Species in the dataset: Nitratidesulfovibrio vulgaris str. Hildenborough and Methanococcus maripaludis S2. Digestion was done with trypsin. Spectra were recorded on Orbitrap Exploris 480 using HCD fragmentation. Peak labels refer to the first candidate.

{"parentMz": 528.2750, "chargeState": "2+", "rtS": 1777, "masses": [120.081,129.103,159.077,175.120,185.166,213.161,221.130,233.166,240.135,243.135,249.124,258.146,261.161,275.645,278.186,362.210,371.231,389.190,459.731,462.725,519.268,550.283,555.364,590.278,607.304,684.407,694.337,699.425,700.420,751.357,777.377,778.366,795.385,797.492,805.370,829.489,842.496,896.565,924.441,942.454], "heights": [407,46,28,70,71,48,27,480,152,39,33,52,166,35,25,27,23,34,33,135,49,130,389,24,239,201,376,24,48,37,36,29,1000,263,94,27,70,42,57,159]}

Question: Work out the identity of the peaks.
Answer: 175.120: y1; 550.283: y4; 275.645: y4++; 607.304: y5; 694.337: y6; 795.385: y7; 942.454: y8; 261.161: b2; 362.210: b3; 590.278: y5-NH3; 777.377: y7-H2O; 389.190: y7-H2O++; 924.441: y8-H2O; 462.725: y8-H2O++; 233.166: a2; 519.268: p-H2O++; 221.130: int(FT-CO); 249.124: int(FT); 120.081: immonium F

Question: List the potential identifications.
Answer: LFTSGPMFR [99%]
Looks chimeric with: ASVLEPLGIR [z=2] - 159.077: b2; 258.146: b3; 371.231: b4; 555.364: y5; 684.407: y6; 797.492: y7; 896.565: y8